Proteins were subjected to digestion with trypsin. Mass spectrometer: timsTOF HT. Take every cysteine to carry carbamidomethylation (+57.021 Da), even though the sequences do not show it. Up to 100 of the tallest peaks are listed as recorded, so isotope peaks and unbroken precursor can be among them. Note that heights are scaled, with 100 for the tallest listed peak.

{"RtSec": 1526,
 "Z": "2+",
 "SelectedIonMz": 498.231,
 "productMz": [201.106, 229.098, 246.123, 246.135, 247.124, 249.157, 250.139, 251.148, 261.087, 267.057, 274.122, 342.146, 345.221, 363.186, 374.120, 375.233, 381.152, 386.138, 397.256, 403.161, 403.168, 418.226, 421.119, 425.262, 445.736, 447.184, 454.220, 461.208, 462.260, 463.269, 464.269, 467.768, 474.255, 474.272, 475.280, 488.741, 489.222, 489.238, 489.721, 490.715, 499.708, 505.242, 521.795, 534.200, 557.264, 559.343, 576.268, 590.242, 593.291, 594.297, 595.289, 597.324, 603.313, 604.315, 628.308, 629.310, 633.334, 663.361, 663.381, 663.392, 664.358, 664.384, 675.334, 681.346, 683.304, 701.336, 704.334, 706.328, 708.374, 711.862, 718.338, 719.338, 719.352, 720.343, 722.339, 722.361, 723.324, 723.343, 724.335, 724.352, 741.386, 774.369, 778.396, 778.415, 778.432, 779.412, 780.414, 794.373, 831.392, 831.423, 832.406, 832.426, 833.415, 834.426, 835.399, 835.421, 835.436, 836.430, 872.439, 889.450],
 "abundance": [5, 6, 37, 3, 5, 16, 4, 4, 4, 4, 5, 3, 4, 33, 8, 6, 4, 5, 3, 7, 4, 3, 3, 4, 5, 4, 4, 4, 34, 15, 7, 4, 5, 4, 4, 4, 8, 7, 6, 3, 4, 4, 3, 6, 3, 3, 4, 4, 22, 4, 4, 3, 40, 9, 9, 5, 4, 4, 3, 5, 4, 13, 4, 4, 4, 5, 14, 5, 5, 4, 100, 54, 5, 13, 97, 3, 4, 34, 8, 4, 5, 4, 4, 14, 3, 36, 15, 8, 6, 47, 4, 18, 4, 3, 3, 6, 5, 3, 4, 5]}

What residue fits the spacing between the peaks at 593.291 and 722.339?
Between the peaks lies a gap of 129.048, matching glutamate (E), for which the residue mass is 129.043.

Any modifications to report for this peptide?
Negative.

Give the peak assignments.
363.186 = y3 | 462.260 = y4 | 593.291 = y5 | 722.339 = y6 | 835.421 = y7 | 274.122 = b2 | 403.168 = b3 | 534.200 = b4 | 576.268 = y5-17 | 704.334 = y6-18 | 246.123 = a2 | 489.222 = prec-18(2+) | 247.124 = a2 isotope | 489.721 = prec-18(2+) isotope | 594.297 = y5 isotope | 723.343 = y6 isotope | 724.352 = y6 2nd isotope | 836.430 = y7 isotope

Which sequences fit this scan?
CIEMVSEK
Match probability: 99%
Next best: none found

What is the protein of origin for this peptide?
4Fe-4S ferredoxin-type domain-containing protein (NEF87_002290, A0ABY6HR70), residues 97 to 104.

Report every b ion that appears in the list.
b2, b3 and b4.

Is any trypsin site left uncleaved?
Zero missed sites.